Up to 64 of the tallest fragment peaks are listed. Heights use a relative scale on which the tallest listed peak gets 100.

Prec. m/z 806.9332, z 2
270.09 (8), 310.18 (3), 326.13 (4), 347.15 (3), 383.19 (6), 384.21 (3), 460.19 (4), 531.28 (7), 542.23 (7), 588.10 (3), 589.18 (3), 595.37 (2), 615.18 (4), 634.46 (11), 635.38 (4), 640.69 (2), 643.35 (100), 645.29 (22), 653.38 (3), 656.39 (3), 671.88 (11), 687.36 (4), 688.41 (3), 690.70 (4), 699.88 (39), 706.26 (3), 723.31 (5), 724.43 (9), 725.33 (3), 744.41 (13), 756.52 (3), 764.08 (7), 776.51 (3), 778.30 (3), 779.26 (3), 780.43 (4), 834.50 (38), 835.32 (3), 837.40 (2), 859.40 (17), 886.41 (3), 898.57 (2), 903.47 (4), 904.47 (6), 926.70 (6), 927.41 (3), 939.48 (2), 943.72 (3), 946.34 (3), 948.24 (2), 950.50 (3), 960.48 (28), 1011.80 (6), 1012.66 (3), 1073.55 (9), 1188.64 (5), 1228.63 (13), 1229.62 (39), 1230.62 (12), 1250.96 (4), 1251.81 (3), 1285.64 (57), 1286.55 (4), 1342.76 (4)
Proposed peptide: ITIPDLTDVNAID(cam)R
Assignment confidence: 75%
Observed mass: 1611.852 Da
Labelled peaks:
ion	m/z
y2	347.15
y3	460.19
y4	531.28
y5	645.29
y6	744.41
y7	859.40
y8	960.48
y9	1073.55
y10	1188.64
y11	1285.64
y11²⁺	643.35
y12²⁺	699.88
b6	653.38
y11-H2O²⁺	634.46
b3-H2O	310.18
b9-H2O	950.50
y11 isotope	1286.55

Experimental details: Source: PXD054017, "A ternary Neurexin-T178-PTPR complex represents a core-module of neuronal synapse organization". Species in the dataset: Mus musculus and Rattus norvegicus. Protease for the digest: trypsin. Fragments were measured at unit resolution, so match them within 0.5 m/z.